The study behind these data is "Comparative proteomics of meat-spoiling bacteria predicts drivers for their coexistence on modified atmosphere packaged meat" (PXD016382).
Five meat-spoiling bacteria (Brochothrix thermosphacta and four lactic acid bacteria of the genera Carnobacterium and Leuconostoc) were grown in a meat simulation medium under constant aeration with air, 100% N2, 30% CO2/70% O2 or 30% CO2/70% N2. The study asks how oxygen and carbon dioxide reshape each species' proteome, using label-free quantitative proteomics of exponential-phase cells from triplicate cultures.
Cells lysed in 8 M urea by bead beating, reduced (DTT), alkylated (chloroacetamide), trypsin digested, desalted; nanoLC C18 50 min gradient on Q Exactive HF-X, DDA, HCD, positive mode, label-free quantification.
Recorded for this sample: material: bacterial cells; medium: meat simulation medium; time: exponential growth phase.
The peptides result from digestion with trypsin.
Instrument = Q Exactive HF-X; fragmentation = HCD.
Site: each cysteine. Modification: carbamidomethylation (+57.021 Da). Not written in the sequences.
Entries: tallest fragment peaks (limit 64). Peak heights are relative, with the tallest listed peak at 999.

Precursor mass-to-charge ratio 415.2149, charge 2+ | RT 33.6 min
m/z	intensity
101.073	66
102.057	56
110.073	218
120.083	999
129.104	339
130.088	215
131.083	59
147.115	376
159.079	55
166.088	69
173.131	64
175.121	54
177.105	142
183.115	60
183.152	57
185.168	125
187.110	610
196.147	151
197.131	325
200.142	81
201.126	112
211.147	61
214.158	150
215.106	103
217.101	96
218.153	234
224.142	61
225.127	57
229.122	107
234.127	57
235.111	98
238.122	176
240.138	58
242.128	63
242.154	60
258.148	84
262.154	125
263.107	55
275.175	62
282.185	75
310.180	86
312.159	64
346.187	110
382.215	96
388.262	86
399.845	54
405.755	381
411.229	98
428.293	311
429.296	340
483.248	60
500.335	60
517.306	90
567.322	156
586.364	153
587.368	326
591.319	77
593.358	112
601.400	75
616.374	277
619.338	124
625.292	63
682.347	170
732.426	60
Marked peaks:
120.083: Imm-F
129.104: y1-H2O+
130.088: y1-NH3+
147.115: y1+
235.111: a2+
240.138: int GVT-H2O
258.148: int GVT
263.107: b2+
310.180: y2+
411.229: y3+
567.322: y5+
682.347: y6+
Potential peptides:
1. FDGVTYK: very high, 99%
Explained intensity: 29% | Observed mass: 828.415 Da | Residues the ladder does not order: G3-V4